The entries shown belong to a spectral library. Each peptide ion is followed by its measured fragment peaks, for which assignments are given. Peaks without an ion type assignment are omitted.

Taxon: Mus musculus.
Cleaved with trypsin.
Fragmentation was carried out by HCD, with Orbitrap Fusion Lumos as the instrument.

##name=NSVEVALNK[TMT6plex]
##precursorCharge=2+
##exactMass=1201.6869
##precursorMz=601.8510
#Product m/z	RelativeIntensity	label
1001.62	5	y7+
902.55	40	y6+
885.53	3	y6-NH3+
884.54	8	y6-H2O+
773.51	47	y5+
756.48	2	y5-NH3+
674.44	100	y4+
657.41	5	y4-NH3+
656.43	2	y4-H2O+
586.38	3	y3-NH3+
529.26	2	b5+
511.25	2	b5-H2O+
490.32	66	y2+
473.29	8	y2-NH3+
430.19	16	b4+
413.17	5	b4-NH3+
412.18	6	b4-H2O+
402.20	2	a4+
376.28	29	y1+
328.19	4	int(VEV)
316.15	5	int(SVE)
301.15	29	b3+
300.16	3	int(EVA)
298.14	2	int(SVE-H2O)
284.12	9	b3-NH3+
283.14	23	b3-H2O+
282.15	2	int(EVA-H2O)
273.16	4	a3+
230.17	28	intact tag
229.12	15	int(VE)
211.11	2	int(VE-H2O)
202.08	22	b2+
201.12	6	int(VE-CO)
187.11	4	int(SV)
184.07	8	b2-H2O+
174.09	10	a2+
171.11	2	int(VA)
159.11	5	int(SV-CO)
$$$$
Confidence: near certain

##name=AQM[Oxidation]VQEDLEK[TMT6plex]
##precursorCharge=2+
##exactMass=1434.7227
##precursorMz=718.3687
#Product m/z	RelativeIntensity	label
1236.63	4	y8+
1172.64	27	y8-CH4SO+
1089.60	58	y7+
1071.59	4	y7-H2O+
990.53	96	y6+
973.50	59	y6-NH3+
972.52	27	y6-H2O+
862.47	100	y5+
844.46	25	y5-H2O+
733.43	88	y4+
715.42	4	y4-H2O+
618.40	87	y3+
505.32	62	y2+
487.31	7	y2-H2O+
486.76	7	y6-H2O++
446.21	9	b4+
418.21	6	a4+
376.28	82	y1+
375.17	17	int(QM[Oxidation]V)
373.14	6	int(QED)
355.13	3	int(QED-H2O)
347.14	61	b3+
330.11	11	b3-NH3+
283.14	18	b3-CH4SO+
276.10	5	int(QM[Oxidation])
258.11	6	int(QE)
247.11	14	int(M[Oxidation]V)
230.17	41	intact tag
228.13	5	int(VQ)
219.12	44	int(M[Oxidation]V-CO)
200.10	74	b2+
183.08	21	b2-NH3+
$$$$
Confidence: near certain

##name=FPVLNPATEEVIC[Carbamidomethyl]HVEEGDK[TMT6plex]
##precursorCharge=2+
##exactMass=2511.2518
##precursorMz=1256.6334
#Product m/z	RelativeIntensity	label
1315.66	20	y9+
1203.57	57	y8+ isotope
1202.57	44	y8+
1042.54	48	y7+
905.48	58	y6+
806.41	51	y5+
677.37	24	y4+
627.30	25	int(PATEEV)
571.32	17	b5+
548.32	32	y3+
528.23	26	int(PATEE)
424.26	30	int(PVLN)
376.28	100	y1+
344.20	34	b3+
326.19	20	b3-H2O+
310.21	23	int(PVL)
245.13	50	b2+
230.17	59	intact tag
217.13	33	a2+
120.08	21	imm F
$$$$
Confidence: near certain